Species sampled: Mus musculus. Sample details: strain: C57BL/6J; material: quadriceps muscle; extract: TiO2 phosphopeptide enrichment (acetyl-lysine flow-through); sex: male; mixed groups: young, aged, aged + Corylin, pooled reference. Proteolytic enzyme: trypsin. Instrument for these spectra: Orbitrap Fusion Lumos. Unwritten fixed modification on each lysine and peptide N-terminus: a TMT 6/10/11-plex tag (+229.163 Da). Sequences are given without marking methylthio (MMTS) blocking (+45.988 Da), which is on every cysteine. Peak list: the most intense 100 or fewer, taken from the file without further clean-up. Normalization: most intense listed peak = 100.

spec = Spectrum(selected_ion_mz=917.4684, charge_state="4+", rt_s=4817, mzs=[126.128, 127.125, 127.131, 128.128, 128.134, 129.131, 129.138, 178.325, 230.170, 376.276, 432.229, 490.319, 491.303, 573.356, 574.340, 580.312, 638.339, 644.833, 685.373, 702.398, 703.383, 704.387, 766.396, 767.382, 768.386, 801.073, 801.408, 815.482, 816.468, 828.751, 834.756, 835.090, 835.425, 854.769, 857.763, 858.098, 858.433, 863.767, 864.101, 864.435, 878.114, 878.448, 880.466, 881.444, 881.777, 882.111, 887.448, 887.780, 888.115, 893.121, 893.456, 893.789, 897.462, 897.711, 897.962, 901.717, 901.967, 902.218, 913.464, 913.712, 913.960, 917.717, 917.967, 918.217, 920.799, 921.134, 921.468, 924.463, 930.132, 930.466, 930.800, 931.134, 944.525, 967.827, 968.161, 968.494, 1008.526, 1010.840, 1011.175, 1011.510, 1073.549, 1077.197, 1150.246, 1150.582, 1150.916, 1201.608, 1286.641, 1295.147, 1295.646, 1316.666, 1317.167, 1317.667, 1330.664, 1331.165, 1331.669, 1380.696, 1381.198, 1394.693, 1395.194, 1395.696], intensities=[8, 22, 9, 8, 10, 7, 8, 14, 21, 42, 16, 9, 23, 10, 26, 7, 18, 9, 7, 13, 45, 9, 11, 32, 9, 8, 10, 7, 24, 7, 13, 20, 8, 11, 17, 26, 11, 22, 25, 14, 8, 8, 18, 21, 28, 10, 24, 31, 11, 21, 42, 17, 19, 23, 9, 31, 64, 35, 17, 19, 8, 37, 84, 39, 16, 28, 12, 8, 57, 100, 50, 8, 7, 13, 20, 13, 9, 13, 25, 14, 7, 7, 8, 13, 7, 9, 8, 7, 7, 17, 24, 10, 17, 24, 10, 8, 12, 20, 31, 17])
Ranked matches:
1) SDLSRELEEISERLEEAGGATSAQIEM[Oxidation]NK [almost certain, 99%]
Elemental formula: C146[13C]8H258N40[15N]2O58S
Monoisotopic mass: 3665.8460 Da
Bond coverage: 13 of 28
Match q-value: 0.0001
Neutral mass: 3665.844 Da
Peak labels:
126.13,tag reporter
127.13,tag reporter
127.13,tag reporter
128.13,tag reporter
128.13,tag reporter
129.13,tag reporter
129.14,tag reporter
230.17,whole tag
376.28,y1
432.23,b2
490.32,y2
573.36,y3-CH4SO
580.31,b8²⁺
644.83,b9²⁺
702.40,y4-CH4SO
766.40,y4
801.07,b20³⁺
801.41,b20³⁺ 13C
815.48,y5-CH4SO
834.76,b21³⁺
835.09,b21³⁺ 13C
835.43,b21³⁺ 13C2
863.77,b22³⁺
864.10,b22³⁺ 13C
864.44,b22³⁺ 13C2
930.13,b24³⁺
930.47,b24³⁺ 13C
930.80,b24³⁺ 13C2
931.13,b24³⁺ 13C3
967.83,b25³⁺
968.16,b25³⁺ 13C
968.49,b25³⁺ 13C2
1008.53,b15²⁺
1010.84,b26³⁺
1011.18,b26³⁺ 13C
1011.51,b26³⁺ 13C2
1286.64,b22-NH3²⁺
1295.15,b22²⁺
1295.65,b22²⁺ 13C
1330.66,b23²⁺
1331.17,b23²⁺ 13C
1331.67,b23²⁺ 13C2